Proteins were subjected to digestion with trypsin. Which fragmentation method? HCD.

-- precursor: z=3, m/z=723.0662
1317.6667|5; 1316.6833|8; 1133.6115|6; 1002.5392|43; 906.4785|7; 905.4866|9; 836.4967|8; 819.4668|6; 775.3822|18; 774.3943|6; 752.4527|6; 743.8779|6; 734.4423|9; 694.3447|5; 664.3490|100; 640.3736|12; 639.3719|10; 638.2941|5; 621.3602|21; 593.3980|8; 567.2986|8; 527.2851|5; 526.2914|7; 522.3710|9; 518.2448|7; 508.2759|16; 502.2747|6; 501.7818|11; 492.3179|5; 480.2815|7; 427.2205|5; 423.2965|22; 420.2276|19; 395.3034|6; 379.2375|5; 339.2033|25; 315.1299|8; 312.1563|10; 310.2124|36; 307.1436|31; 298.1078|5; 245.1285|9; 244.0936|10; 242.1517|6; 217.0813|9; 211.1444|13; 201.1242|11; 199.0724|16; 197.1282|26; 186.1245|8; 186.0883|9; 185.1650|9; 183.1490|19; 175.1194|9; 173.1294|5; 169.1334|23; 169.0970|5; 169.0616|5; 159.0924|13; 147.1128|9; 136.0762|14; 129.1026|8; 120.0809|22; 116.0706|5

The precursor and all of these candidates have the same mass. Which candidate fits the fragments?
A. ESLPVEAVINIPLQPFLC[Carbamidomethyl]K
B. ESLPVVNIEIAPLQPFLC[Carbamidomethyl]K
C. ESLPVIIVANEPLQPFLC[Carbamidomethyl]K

Option C. Compare the matched b and y ions: 11 for A, 11 for B and 14 for C.

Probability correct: 99%
Marked peaks:
120.0809: immonium F
129.1026: y1-18
147.1128: y1
169.1334: int. PV-28
173.1294: int. SL-28
183.1490: int. LP-28
186.0883: int. AN
197.1282: int. PV
199.0724: b2-18
201.1242: int. SL
211.1444: int. LP
217.0813: b2
242.1517: int. LQ
244.0936: int. NE
245.1285: int. PF
307.1436: y2
310.2124: int. LPV
312.1563: b3-18
315.1299: int. ANE
339.2033: int. PLQ
420.2276: y3
423.2965: int. LPVI
427.2205: b4
501.7818: y8^2+
508.2759: b5-18
518.2448: int. PFLC[Carbamidomethyl]
526.2914: b5
567.2986: y4
593.3980: int. PVIIVA
621.3602: b6-18
639.3719: b6
664.3490: y5
734.4423: b7-18
752.4527: b7
775.3822: y6-17
905.4866: y7
1002.5392: y8
1316.6833: y11